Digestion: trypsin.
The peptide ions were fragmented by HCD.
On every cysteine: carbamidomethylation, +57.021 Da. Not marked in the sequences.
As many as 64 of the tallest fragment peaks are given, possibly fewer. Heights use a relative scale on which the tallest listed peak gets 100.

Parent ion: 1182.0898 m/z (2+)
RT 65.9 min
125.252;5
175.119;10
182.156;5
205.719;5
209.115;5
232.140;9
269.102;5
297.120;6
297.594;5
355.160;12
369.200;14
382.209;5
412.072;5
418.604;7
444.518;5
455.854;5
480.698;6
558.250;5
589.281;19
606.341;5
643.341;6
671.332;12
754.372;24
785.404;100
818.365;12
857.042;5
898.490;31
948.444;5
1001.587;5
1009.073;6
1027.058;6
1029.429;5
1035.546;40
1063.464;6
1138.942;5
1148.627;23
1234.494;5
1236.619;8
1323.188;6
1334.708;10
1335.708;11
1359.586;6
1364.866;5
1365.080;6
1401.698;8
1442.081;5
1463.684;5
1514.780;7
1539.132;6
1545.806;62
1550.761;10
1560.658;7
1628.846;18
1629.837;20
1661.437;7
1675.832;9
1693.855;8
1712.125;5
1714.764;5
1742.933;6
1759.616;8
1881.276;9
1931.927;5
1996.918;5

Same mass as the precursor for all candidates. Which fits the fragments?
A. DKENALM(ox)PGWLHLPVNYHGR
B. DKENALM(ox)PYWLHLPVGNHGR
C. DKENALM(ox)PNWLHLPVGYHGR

Option C. Matching the b and y ions to the spectrum gives 7 for A, 8 for B and 14 for C.

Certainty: secure, 99%
Fragment matches:
175.119 → y1
232.140 → y2
355.160 → b3-H2O
369.200 → y3
558.250 → b5
589.281 → y5
643.341 → a6
671.332 → b6
754.372 → b7-CH4SO
785.404 → y7
818.365 → b7
898.490 → y8
1035.546 → y9
1148.627 → y10
1334.708 → y11
1335.708 → y11 isotope
1514.780 → b13-CH4SO
1545.806 → y13
1628.846 → y14-CH4SO
1629.837 → y14-CH4SO isotope
1675.832 → b14